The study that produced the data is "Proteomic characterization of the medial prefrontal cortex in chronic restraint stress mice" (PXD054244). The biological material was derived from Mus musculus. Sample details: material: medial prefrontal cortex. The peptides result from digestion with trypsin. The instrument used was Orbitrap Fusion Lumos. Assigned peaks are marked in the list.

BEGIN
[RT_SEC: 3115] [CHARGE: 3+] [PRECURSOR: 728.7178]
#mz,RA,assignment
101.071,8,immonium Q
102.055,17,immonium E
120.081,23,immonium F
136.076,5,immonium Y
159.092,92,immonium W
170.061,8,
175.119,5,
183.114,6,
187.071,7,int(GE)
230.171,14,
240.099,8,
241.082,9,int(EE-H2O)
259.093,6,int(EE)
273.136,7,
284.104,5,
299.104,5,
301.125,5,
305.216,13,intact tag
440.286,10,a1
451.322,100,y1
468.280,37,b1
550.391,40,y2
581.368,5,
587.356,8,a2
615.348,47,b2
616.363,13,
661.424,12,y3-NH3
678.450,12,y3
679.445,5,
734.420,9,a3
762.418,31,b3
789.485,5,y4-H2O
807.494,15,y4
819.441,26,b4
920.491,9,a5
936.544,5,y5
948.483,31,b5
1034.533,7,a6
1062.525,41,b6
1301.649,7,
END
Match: (+304.21)-YFFGENWEEQVK(+304.21) - 99%
PTMs: a TMTpro tag on the N-terminus and a TMTpro tag on K12 | Chemical formula: C91[13C]14H148N18[15N]4O28 | Calculated mass: 2183.1185 Da | Error: +6.0 ppm | Explained intensity: 87% | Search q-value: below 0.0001 | Protein: Heme oxygenase 2 (Hmox2, O70252) | Residues: 114-125 | Species: Mus musculus | Measured neutral mass: 2183.132 Da | Residues whose order the peaks leave open: none